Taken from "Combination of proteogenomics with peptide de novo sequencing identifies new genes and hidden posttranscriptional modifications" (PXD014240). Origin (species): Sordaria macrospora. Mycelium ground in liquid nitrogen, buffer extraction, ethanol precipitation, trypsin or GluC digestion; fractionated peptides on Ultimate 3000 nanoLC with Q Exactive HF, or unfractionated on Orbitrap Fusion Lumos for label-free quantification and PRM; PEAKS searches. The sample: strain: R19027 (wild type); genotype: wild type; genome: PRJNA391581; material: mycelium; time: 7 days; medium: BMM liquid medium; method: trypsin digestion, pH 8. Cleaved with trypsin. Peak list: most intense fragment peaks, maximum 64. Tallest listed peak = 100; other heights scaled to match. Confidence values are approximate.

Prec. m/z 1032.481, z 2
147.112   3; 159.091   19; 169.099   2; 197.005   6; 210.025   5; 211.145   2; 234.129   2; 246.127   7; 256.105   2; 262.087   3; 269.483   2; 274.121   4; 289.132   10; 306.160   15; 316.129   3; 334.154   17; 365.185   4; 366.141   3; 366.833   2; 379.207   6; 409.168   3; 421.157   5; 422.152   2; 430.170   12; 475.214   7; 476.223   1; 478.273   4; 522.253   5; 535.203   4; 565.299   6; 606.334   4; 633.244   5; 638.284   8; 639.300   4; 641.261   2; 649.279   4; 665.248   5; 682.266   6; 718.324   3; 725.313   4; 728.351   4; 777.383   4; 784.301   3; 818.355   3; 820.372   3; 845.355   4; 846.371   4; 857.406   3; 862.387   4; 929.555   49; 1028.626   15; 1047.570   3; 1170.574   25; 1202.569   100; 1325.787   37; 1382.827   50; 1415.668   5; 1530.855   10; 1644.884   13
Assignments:
ion	m/z
y1 +K	147.112
y2 +W[Dioxidation]	365.185
y3 +I	478.273
y4 +S	565.299
y5 +Y	728.351
y6 +E	857.406
y9 +PFT	1202.569
y11 +NV	1415.668
b2 +WF	334.154
b4 +WE	649.279
b6 +NV	862.387
b6-NH3	845.355
a2	306.160
internal-WEN	430.170
internal-PFTEY	638.284
internal-PFTEYS	725.313
W immonium	159.091
Proposed peptides:
1. WFWENVPFTEYSIW[Dioxidation]K (prob. 0.90)
Mods: dioxidation on W14 | Molecular formula: C103H130N20O26 | Monoisotopic mass: 2062.9465 Da | Matched intensity: 39% | Backbone bonds with an ion: 9 of 14 | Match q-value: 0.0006 | Protein match: Uncharacterized protein (SMACR_02671, A0A8S9A356) | Residues: 275-289